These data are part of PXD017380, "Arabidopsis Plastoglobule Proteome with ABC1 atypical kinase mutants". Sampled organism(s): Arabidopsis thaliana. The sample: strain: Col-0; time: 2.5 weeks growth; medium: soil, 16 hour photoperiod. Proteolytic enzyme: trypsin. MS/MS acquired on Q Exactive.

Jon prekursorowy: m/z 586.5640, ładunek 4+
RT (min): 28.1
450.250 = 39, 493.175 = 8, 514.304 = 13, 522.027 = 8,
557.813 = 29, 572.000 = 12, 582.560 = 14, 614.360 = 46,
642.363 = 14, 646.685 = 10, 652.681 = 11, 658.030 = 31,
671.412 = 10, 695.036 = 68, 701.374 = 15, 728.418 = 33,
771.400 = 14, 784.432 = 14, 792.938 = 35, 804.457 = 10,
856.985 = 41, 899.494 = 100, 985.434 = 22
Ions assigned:
  899.494 y7
  450.250 y7^2
  514.304 y8^2 +K
  557.813 y9^2 +S
  614.360 y10^2 +L
  728.418 y12^2 +DL
  792.938 y13^2 +E
  856.985 y14^2 +K
  658.030 y16^3 +MQ
  771.400 b13^2
  784.432 y6-18
  985.434 b8-18
Candidate sequences:
* EIEMQKEDLLSKPEQIREK	99%
Modifications: none | Chemical formula: C100H171N27O35S | Precursor error: +5.0 ppm | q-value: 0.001 | Neutral mass: 2342.227 Da | Order not fixed by the main ion series: E1-E3, M4-Q5, D8-L9, E14-K19